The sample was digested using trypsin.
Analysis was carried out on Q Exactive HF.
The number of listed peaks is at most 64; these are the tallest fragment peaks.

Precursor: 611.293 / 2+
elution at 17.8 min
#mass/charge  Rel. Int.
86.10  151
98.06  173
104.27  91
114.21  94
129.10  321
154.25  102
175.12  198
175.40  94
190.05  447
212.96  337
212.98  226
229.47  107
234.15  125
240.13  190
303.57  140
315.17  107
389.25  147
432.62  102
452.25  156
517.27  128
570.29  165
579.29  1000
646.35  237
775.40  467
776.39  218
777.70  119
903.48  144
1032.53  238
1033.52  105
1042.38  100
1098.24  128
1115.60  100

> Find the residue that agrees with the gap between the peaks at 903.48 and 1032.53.
Observed difference: 129.05. Matching residue: glutamate (E). Residue mass: 129.04.

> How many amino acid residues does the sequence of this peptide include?
Its length is 9 residues.

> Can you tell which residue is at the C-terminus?
R (arginine).

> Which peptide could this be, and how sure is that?
[Acetyl]-M[Oxidation]EKEQETLR
Match confidence: firm

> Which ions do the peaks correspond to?
L/I immonium 86.10; y1 175.12; b1 190.05; y5-NH3++ 315.17; y3 389.25; y7++ 452.25; parent-CH4SO++ 579.29; y5 646.35; y6 775.40; y7 903.48; y8 1032.53

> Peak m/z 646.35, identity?
The peak at m/z 646.35 belongs to y5, i.e. the last 5 residues (QETLR), charge 1+.

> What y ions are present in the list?
y1, y3, y5, y6, y7 and y8.

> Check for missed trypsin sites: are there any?
Missed cleavage count: 1; located after K3.